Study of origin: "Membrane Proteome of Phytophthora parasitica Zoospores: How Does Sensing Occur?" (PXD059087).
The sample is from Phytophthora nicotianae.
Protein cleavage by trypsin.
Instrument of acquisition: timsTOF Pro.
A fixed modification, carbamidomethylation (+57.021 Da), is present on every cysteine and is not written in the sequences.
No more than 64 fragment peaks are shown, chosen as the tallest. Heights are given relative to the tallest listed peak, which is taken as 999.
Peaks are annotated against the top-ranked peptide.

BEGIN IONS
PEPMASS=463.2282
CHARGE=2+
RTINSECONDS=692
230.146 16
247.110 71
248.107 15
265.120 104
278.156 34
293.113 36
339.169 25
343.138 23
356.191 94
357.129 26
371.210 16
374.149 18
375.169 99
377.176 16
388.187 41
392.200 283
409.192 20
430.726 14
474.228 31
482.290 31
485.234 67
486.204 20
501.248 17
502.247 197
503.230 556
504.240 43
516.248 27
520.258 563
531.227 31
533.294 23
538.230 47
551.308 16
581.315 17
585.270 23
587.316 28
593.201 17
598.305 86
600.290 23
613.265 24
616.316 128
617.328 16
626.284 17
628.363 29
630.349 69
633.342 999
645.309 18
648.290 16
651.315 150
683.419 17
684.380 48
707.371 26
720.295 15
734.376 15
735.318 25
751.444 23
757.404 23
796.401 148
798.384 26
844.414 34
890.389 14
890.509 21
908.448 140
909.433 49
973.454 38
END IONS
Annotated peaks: 278.156 is y2 +MK, 392.200 is y3 +N, 520.258 is y4 +Q, 633.342 is y5 +L, 796.401 is y6 +Y, 293.113 is b2 +EY, 648.290 is b5 +LQN, 375.169 is y3-17, 502.247 is y4-18, 503.230 is y4-17, 616.316 is y5-17, 388.187 is b3-18, 516.248 is b4-18, 265.120 is a2, 374.149 is int QNM
Proposed peptide: EYLQNMK - almost certain, 99%
Modified residues: none | Formula: C40H64N10O13S | Calculated mass: 924.4375 Da | Error: +4.7 ppm | Bonds covered: 5 of 6 | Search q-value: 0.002 | Precursor neutral mass: 924.442 Da | Order not shown by the fragments: M6-K7